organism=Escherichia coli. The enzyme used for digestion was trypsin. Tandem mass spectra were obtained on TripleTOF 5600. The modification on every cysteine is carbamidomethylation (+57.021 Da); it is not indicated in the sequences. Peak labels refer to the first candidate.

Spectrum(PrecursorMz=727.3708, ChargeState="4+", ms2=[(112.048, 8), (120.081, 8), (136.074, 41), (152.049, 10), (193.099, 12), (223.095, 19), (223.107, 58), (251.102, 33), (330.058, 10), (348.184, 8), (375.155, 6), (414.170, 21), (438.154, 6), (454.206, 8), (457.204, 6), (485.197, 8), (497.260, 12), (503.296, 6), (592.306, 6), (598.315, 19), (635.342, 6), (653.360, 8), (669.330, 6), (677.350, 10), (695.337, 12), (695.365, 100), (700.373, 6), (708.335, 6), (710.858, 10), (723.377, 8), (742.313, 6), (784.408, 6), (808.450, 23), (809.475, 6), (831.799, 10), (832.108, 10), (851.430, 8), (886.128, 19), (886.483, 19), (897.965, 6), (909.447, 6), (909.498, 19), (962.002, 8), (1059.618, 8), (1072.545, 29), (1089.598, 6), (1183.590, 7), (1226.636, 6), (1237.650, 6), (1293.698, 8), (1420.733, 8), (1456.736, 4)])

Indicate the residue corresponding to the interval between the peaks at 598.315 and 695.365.
Between the peaks lies a gap of 97.050, matching proline (P), for which the residue mass is 97.053.

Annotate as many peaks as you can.
120.081 [immonium F]; 136.074 [immonium Y]; 223.107 [a2]; 251.102 [b2]; 348.184 [y6++]; 414.170 [b3]; 485.197 [b4]; 497.260 [y4]; 592.306 [y10-NH3++]; 598.315 [y5]; 669.330 [b6]; 677.350 [y6-H2O]; 695.365 [y6]; 710.858 [y12++]; 784.408 [y13++]; 808.450 [y7]; 886.128 [y23+++]; 897.965 [y15++]; 909.447 [b16-NH3++]; 909.498 [y8]; 962.002 [y16++]; 1072.545 [y9]; 1183.590 [y10-NH3]; 1226.636 [b11]; 1420.733 [y12]

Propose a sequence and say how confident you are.
SYYALAESVKNIFGYQYTIPTHQGR
Match confidence: very high

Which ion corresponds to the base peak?
The ion observed at m/z 695.365 is y6. It represents the last 6 residues (PTHQGR), charge 1+.